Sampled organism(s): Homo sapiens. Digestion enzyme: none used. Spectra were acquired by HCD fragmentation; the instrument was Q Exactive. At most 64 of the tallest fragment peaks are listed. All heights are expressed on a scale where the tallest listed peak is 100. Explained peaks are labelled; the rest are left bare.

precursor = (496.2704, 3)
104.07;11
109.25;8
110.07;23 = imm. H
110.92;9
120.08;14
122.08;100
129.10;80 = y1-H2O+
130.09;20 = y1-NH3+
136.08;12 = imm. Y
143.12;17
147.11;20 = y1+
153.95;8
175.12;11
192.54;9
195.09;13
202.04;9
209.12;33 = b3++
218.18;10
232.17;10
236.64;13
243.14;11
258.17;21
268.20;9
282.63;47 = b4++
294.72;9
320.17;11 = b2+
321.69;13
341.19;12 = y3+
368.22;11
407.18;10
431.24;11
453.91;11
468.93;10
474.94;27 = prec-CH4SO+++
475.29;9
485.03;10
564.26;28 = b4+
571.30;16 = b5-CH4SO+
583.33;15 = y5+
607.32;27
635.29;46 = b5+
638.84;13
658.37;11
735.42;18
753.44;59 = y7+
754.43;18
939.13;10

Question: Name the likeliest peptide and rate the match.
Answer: {"RYPM[Oxidation]AVGLNKGHK": "99%"}

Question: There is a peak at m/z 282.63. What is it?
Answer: At m/z 282.63: b4++, corresponding to the first 4 residues (RYPM), charge 2+.

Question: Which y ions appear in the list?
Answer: y1, y3, y5 and y7.

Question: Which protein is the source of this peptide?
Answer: Large ribosomal subunit protein eL36 (RPL36, Q9Y3U8), residues 4 to 16.